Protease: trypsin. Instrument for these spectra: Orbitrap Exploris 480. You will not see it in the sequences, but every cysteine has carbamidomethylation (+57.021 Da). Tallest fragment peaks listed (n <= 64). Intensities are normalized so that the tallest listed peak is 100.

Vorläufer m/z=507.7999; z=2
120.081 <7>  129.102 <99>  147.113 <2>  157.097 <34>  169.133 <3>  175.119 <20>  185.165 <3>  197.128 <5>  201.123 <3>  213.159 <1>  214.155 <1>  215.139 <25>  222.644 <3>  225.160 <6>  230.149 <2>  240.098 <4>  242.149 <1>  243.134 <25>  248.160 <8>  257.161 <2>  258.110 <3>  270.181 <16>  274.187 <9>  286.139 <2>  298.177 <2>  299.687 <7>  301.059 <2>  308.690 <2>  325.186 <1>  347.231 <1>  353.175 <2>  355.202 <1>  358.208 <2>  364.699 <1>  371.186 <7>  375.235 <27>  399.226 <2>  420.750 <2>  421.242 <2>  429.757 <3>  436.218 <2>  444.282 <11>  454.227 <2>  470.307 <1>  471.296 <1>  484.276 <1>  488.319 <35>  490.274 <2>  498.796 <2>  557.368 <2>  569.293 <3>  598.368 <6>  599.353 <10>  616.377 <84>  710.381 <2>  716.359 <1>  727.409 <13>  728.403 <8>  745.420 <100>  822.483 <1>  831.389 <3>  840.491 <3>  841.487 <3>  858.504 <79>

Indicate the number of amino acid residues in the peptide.
9 residues.

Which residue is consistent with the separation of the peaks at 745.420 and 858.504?
Peak-to-peak difference 113.084; matches leucine or isoleucine (L/I), residue mass 113.084.

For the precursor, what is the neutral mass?
1013.585 Da, obtained as 2 × (m/z − 1.00728).

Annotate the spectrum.
175.119	y1 +R
274.187	y2 +V
375.235	y3 +T
488.319	y4 +L
616.377	y5 +Q
308.690	y5^2+
745.420	y6 +E
858.504	y7 +L
429.757	y7^2+
157.097	b2 +GV
270.181	b3 +L
399.226	b4 +E
257.161	y2-NH3
358.208	y3-NH3
470.307	y4-H2O
471.296	y4-NH3
598.368	y5-H2O
599.353	y5-NH3
299.687	y5-H2O^2+
727.409	y6-H2O
364.699	y6-NH3^2+
420.750	y7-H2O^2+
421.242	y7-NH3^2+
129.102	a2
498.796	p-H2O^2+
185.165	internal-VL-CO
197.128	internal-LT-H2O
201.123	internal-TV
213.159	internal-VL
214.155	internal-QL-CO
215.139	internal-LT
240.098	internal-EQ-H2O
242.149	internal-QL
243.134	internal-LE
258.110	internal-EQ
484.276	internal-LEQL

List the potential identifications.
#1 GVLEQLTVR | 99%